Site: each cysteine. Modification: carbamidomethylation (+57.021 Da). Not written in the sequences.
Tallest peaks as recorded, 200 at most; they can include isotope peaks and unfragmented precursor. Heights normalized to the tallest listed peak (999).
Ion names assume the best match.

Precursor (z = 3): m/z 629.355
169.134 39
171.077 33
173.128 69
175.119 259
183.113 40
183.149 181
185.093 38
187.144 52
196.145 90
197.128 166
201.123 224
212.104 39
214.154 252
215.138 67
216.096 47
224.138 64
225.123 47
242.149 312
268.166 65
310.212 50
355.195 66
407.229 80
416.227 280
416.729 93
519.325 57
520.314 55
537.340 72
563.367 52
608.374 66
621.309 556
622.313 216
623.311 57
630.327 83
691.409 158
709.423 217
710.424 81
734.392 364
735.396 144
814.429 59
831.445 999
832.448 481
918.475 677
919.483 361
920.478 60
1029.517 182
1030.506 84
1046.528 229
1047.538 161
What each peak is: 173.128 = internal IS-CO, 175.119 = y(1)+, 183.113 = internal IS-H2O, 185.093 = internal SP, 187.144 = internal TI-CO, 197.128 = internal TI-H2O, 201.123 = internal IS, 214.154 = a(2)+, 215.138 = internal TI, 216.096 = internal QS, 224.138 = b(2)-H2O+, 225.123 = b(2)-NH3+, 242.149 = b(2)+, 268.166 = internal PLG, 355.195 = internal SPLG, 416.227 = y(7)++, 416.729 = y(7)++ 13C, 537.340 = b(5)-H2O+, 608.374 = b(6)-H2O+, 621.309 = y(5)+, 622.313 = y(5)+ 13C, 623.311 = y(5)+ 13C2, 709.423 = b(7)-H2O+, 710.424 = b(7)-H2O+ 13C, 734.392 = y(6)+, 735.396 = y(6)+ 13C, 831.445 = y(7)+, 832.448 = y(7)+ 13C, 918.475 = y(8)+, 919.483 = y(8)+ 13C, 920.478 = y(8)+ 13C2, 1029.517 = y(9)-NH3+, 1046.528 = y(9)+, 1047.538 = y(9)+ 13C
Match: QIISLATIQSPLGNQFR (highly likely)
Share of listed intensity explained: 87%
Cleavages seen: 7 of 16
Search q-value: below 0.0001
Protein match: Protein translocase subunit SecD (secD, Q9HXI1)
Location: 397-413
Organism: Pseudomonas aeruginosa
Measured neutral mass: 1885.043 Da
Order taken from the database: Q1-I2, I3-I8, G13-F16

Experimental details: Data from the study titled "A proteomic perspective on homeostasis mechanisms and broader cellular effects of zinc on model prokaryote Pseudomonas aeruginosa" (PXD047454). Organism: Pseudomonas aeruginosa PAO1. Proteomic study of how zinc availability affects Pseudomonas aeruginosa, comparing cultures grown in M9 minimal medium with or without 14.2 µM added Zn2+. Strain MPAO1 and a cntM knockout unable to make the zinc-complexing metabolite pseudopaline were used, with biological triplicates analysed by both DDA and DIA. Conditions of this sample: material: cells; medium: M9 minimal medium; time: 16 h (mid-log phase). The protein sample was treated with trypsin for digestion. Source instrument: Q Exactive.